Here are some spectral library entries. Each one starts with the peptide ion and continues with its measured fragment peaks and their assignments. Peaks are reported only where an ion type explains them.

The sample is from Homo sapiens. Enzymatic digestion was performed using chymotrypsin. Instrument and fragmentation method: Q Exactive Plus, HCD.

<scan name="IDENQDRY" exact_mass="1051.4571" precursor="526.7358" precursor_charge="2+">
<mz_array>102.055 136.075 182.081 201.123 229.118 244.092 245.076 338.182 358.161 453.207 564.242 581.265 678.280 695.308 806.337 807.327 824.352 921.360 922.346 939.379</mz_array>
<intensity_array>63 96 73 342 406 29 61 183 54 112 47 194 48 306 114 56 586 40 74 1000</intensity_array>
<label>"immonium E" "immonium Y" "y1" "a2" "b2" "internal EN" "internal DE" "y2" "b3" "y3" "y4-NH3" "y4" "y5-NH3" "y5" "y6-H2O" "y6-NH3" "y6" "y7-H2O" "y7-NH3" "y7"</label>
</scan>
How sure: 0.99

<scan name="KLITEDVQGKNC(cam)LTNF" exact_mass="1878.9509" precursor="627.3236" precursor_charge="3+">
<mz_array>101.071 120.081 166.086 216.098 263.102 275.080 280.129 355.270 585.361 613.844 693.857 700.388 799.455 849.436 927.514</mz_array>
<intensity_array>105 1000 371 79 124 55 150 114 63 57 84 314 142 51 83</intensity_array>
<label>"immonium Q" "immonium F" "y1" "internal TN" "y2-NH3" "internal NC(cam)" "y2" "b3" "b5" "b11^2+" "b12^2+" "b6" "b7" "b15-NH3^2+" "b8"</label>
</scan>
How sure: 0.99

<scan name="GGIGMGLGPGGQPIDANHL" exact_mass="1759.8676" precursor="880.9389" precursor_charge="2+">
<mz_array>110.071 228.133 246.090 269.160 285.155 445.222 454.241 473.217 559.781 568.290 569.266 588.293 625.312 648.309 762.376 779.402 890.433 964.475 1021.505 1101.539 1118.557 1157.567 1175.577 1288.666 1345.689</mz_array>
<intensity_array>178 121 120 241 267 192 230 185 148 399 285 219 303 139 123 1000 112 274 139 129 740 119 885 119 271</intensity_array>
<label>"immonium H" "b3" "internal GMG" "y2" "b4" "a6" "y4" "b6" "y11^2+" "b7-H2O" "y5" "y12^2+" "b8-H2O" "internal PIDANH" "y7-NH3" "y7" "y8-NH3" "y9" "y10" "y11-NH3" "y11" "y12-H2O" "y12" "y13" "y14"</label>
</scan>
How sure: 0.99

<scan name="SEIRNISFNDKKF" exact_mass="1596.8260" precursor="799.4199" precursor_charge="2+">
<mz_array>120.081 217.082 244.130 257.198 277.156 294.181 422.274 486.266 685.400 691.382 707.877 708.369 713.393 716.880 790.410 947.486 1061.544 1176.562 1304.665</mz_array>
<intensity_array>119 115 181 135 123 789 374 140 125 206 213 293 254 1000 246 274 281 968 653</intensity_array>
<label>"immonium F" "b2" "internal DK" "internal KK" "y2-NH3" "y2" "y3" "b4" "a6" "y11^2+" "b12-H2O^2+" "b12-NH3^2+" "b6" "b12^2+" "parent-H2O^2+" "b8" "b9" "b10" "b11"</label>
</scan>
How sure: 0.99

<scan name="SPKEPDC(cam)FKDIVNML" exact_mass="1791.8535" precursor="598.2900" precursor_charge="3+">
<mz_array>104.053 120.081 132.102 157.097 185.092 263.141 313.184 442.222 602.765 659.311 708.841 757.354 765.865 961.402 1089.491</mz_array>
<intensity_array>1000 603 652 240 139 331 129 410 225 317 462 199 367 159 162</intensity_array>
<label>"immonium M" "immonium F" "y1" "b3^2+" "b2" "y2" "b3" "b4" "b10^2+" "b11^2+" "b12^2+" "b13-NH3^2+" "b13^2+" "b8" "b9"</label>
</scan>
How sure: 0.99